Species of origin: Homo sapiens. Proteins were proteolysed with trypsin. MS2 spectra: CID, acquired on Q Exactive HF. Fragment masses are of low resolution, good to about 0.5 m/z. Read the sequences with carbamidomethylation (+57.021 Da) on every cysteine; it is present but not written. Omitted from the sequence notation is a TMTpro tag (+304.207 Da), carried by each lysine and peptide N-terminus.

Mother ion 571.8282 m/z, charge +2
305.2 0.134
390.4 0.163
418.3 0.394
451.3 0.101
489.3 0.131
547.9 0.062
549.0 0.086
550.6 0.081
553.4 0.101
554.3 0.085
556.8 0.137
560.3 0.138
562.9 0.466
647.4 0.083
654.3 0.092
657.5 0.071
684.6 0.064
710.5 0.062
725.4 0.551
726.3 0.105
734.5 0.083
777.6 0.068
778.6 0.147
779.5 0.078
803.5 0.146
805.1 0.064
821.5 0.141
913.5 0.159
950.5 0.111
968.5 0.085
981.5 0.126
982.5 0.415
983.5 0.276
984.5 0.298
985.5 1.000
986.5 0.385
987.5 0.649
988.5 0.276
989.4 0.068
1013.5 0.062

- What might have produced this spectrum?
  IAASSSFR
Confidence: high, 99%
Alternatives: none found

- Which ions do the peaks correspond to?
  725.4  y_7
562.9  prec-18^2
418.3  b_1
390.4  a_1
803.5  b_6-18
821.5  b_6
560.3  b_3
305.2  y_2-17
489.3  b_2
950.5  b_7-18
726.3  y_7 13C
654.3  y_6
968.5  b_7
734.5  b_5
647.4  b_4

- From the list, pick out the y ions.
  y6 and y7.

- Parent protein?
  Endophilin-A2 (SH3GL1, Q99961), residues 283 to 290.

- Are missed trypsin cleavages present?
  Missed sites: 0.

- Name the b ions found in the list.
  b1, b2, b3, b4, b5, b6 and b7.